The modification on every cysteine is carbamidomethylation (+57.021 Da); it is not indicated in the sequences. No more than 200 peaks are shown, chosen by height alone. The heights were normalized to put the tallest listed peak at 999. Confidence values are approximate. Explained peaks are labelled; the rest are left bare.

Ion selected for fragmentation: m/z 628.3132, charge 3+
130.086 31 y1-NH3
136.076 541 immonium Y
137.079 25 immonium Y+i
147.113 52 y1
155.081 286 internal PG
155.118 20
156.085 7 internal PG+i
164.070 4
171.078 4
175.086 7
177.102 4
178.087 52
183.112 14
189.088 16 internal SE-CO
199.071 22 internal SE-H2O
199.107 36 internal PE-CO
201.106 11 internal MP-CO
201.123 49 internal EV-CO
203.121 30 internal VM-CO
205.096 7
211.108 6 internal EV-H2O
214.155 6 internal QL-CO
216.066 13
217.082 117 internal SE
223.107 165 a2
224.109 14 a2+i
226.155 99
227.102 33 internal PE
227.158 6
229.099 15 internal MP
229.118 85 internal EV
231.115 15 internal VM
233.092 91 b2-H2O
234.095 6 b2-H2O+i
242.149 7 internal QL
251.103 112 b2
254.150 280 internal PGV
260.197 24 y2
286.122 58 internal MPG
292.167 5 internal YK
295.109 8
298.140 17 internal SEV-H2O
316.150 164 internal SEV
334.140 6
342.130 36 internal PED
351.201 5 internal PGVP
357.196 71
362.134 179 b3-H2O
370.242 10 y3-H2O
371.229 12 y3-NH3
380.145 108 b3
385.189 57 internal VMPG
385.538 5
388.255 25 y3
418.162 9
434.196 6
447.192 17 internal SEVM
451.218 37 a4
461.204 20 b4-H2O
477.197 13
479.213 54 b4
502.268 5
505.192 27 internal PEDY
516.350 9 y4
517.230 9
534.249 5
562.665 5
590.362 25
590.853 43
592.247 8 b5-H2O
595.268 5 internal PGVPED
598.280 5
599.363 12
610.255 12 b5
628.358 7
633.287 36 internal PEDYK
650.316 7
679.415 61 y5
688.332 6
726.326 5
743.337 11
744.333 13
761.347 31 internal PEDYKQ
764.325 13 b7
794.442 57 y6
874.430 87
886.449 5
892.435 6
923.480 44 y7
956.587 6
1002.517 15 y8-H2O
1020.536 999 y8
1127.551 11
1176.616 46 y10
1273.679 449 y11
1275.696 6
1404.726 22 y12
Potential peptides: {"YSEVMPGVPEDYKQLK": "high"}
PTMs: none
Formula: C85H131N19O27S
Calculated monoisotopic mass: 1881.9183 Da
Bond coverage: 14 of 15
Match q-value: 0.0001
Species: Nitrososphaera viennensis
Neutral mass: 1881.918 Da

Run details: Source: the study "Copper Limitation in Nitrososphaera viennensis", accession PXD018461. Sample source (organism): Nitrososphaera viennensis EN76. Recorded for this sample: strain: EN76; material: cells; treatment: copper limitation (TETA chelator); time: 13 days; extract: TRIzol protein extract. Digestion: trypsin. Instrument of acquisition: Q Exactive Plus. These are deconvoluted peaks, so an ion of higher charge, the precursor included, can appear at its 1+ m/z.